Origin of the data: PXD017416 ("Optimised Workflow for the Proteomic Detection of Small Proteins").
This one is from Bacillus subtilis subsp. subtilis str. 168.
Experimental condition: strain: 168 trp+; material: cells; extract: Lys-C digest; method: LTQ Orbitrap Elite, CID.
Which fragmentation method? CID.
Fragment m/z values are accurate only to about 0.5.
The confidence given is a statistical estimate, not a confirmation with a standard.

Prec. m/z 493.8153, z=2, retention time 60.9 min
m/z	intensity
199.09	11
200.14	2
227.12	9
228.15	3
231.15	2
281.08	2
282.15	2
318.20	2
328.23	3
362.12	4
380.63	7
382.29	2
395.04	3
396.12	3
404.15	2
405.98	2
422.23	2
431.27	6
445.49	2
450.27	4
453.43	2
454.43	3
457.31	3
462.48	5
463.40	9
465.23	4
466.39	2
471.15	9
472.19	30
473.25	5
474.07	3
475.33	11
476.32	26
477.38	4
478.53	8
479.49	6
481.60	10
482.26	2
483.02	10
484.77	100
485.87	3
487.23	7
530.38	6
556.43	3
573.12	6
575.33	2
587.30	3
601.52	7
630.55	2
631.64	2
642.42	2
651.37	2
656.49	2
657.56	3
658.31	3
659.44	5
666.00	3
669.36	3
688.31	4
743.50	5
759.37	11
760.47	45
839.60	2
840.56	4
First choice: LITEVIK[Carbamyl]K
P(correct): 90%
Competing matches: none close
PTMs: carbamylation on K7; Chemical formula: C45H83N11O13; Monoisotopic mass: 985.6172 Da; Intensity explained: 44%; Cleavages seen: 6 of 7; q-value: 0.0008; Protein: Putative aminopeptidase YsdC (ysdC, P94521); Location: 342-349; Taxon: Bacillus subtilis; Observed mass: 985.616 Da; Stretches of unproven order: none
Labelled peaks: 199.09 [a2], 227.12 [b2], 318.20 [y2], 328.23 [b3], 431.27 [y3], 457.31 [b4], 484.77 [prec-H2O++], 530.38 [y4], 556.43 [b5], 642.42 [y5-NH3], 651.37 [b6-H2O], 659.44 [y5], 669.36 [b6], 760.47 [y6], 840.56 [b7]